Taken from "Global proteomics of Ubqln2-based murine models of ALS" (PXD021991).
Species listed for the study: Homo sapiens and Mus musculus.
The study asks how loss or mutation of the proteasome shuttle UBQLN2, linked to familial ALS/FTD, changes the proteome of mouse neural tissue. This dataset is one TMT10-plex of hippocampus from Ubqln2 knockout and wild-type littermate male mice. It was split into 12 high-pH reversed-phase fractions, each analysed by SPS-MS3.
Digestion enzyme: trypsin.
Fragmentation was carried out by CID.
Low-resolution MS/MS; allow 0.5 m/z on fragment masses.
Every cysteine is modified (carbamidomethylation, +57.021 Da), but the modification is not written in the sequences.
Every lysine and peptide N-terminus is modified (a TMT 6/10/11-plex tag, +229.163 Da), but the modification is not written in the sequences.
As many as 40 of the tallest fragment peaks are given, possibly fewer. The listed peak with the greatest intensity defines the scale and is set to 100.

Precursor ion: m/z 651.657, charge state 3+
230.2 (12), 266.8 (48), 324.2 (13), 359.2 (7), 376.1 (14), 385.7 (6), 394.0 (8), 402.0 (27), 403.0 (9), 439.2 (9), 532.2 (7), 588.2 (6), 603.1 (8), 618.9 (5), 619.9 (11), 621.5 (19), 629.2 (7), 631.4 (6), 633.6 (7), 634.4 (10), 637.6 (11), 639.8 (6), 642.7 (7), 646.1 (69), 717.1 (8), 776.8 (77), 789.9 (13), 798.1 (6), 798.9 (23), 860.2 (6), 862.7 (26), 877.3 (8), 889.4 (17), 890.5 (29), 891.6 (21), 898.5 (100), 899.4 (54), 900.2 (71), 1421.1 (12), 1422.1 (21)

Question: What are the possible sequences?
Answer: GDSNNCAQTEDRK 0.99

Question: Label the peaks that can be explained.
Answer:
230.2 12 none
266.8 48 y2^2+
324.2 13 y3^2+
359.2 7 none
376.1 14 y1
385.7 6 none
394.0 8 none
402.0 27 b2
403.0 9 b2 M+1
439.2 9 b6^2+ or y5^2+
532.2 7 y2
588.2 6 none
603.1 8 b4
618.9 5 y8^2+
619.9 11 none
621.5 19 none
629.2 7 y3-H2O
631.4 6 none
633.6 7 none
634.4 10 none
637.6 11 none
639.8 6 none
642.7 7 none
646.1 69 none
717.1 8 b5
776.8 77 y11^2+
789.9 13 none
798.1 6 none
798.9 23 none
860.2 6 none
862.7 26 none
877.3 8 y5
889.4 17 none
890.5 29 none
891.6 21 none
898.5 100 none
899.4 54 none
900.2 71 none
1421.1 12 none
1422.1 21 none